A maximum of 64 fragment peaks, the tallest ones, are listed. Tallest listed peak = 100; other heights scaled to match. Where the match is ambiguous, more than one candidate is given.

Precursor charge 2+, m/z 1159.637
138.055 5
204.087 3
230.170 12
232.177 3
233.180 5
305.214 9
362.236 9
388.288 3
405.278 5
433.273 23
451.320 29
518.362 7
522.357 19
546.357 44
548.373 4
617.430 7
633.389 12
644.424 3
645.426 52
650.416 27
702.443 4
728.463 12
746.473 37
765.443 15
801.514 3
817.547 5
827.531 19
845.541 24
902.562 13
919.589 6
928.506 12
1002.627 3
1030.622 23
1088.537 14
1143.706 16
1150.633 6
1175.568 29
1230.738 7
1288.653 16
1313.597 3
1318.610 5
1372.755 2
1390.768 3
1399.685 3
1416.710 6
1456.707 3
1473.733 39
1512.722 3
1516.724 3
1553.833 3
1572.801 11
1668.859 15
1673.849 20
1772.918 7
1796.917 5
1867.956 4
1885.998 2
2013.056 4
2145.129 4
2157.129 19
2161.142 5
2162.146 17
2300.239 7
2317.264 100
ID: (tmtpro)-GALVTVGQLSC(cam)YDQAK(tmtpro)
Confidence: 99%
PTMs: a TMTpro tag on the N-terminus, carbamidomethylation on C11 and a TMTpro tag on K16
Elemental formula: C89[13C]14H170N22[15N]4O31S
Calculated mass: 2317.2597 Da
Matched intensity: 74%
Bonds covered: 15 of 15
Identified fragments:
y1	451.320
y2	522.357
y3	650.416
y4	765.443
y5	928.506
y6	1088.537
y7	1175.568
y8	1288.653
y9	1416.710
y10	1473.733
y11	1572.801
y12	1673.849
y13	1772.918
y14	1885.998
b1	362.236
b2	433.273
b3	546.357
b4	645.426
b5	746.473
b6	845.541
b7	902.562
b8	1030.622
b9	1143.706
b10	1230.738
b11	1390.768
b12	1553.833
b13	1668.859
b14	1796.917
b15	1867.956
y3-NH3	633.389
y9-NH3	1399.685
y10-NH3	1456.707
b5-H2O	728.463
b6-H2O	827.531
b11-H2O	1372.755
a2	405.278
a3	518.362
a4	617.430
a6	817.547
a8	1002.627
precursor-H2O^2+	1150.633
tag ion	305.214

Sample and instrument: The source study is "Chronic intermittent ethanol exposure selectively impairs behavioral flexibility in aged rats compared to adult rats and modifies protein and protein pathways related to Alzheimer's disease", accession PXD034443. The origin of the sample is Rattus norvegicus. Recorded for this sample: material: hippocampus; time: young adult (8 weeks old at start); tmt mix: ethanol gavage and water gavage rats; fraction: 10. The digestion used trypsin. Instrument used: Q Exactive HF.